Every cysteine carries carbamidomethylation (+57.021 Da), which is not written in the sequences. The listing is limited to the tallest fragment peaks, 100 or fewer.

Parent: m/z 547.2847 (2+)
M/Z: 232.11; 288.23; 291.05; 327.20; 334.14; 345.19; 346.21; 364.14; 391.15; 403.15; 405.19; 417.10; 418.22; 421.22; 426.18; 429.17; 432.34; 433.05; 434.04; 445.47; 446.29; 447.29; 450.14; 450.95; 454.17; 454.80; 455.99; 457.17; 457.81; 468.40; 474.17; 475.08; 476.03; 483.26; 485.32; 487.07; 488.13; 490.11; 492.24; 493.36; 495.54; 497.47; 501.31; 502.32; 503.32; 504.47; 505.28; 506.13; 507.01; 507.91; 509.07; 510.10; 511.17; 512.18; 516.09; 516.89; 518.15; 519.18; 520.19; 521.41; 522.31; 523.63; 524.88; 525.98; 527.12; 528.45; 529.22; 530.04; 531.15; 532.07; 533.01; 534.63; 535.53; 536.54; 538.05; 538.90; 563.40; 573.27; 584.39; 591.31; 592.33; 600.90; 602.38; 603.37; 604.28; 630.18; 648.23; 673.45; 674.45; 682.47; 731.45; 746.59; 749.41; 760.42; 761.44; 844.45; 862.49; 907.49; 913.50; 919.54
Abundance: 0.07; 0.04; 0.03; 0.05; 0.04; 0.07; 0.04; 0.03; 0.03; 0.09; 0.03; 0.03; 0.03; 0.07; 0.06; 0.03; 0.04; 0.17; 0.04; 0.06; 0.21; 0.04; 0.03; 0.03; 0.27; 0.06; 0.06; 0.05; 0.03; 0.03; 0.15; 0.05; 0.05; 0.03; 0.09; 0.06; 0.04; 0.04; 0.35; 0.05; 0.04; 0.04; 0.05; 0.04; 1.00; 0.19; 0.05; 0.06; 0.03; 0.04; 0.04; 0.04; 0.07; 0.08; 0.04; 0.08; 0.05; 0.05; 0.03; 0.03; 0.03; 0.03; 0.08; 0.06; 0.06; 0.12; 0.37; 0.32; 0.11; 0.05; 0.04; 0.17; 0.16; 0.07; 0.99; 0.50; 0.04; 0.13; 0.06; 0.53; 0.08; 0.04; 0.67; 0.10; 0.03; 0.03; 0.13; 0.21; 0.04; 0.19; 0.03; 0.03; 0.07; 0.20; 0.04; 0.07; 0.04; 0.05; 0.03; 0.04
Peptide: ADFSAVGTIGR
Assignment confidence: 99%
Close rivals: n/a
Share of listed intensity explained: 55%
Taxon: Mus musculus
Residues whose order the peaks leave open: A1-D2
Annotation: y2 232.11 | y3-H2O 327.20 | b3 334.14 | y3 345.19 | b4-H2O 403.15 | b4 421.22 | y4 446.29 | y4 M+1 447.29 | b5-H2O 474.17 | b5-H2O M+1 475.08 | y5-H2O 485.32 | b5 492.24 | b5 M+1 493.36 | y5 503.32 | y5 M+1 504.47 | precursor-H2O²⁺ 538.05 | b6-H2O 573.27 | y6-H2O 584.39 | b6 591.31 | b6 M+1 592.33 | y6 602.38 | y6 M+1 603.37 | b7 648.23 | y7 673.45 | y7 M+1 674.45 | b8-H2O 731.45 | b8 749.41 | y8 760.42 | y8 M+1 761.44 | b9-H2O 844.45 | b9 862.49 | y9 907.49 | b10 919.54

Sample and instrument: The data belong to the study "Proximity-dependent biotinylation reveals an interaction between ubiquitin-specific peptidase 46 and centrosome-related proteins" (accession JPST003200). The material is from Mus musculus. Experimental condition: strain: Neuro2a; material: cells; treatment: biotin; extract: streptavidin pull-down, SDS-PAGE gel slice, in-gel trypsin digest; method: nanoLC C18, LTQ-Orbitrap Velos Pro, data-dependent CID. The protease here was trypsin. Fragments were measured at unit resolution, so match them within 0.5 m/z.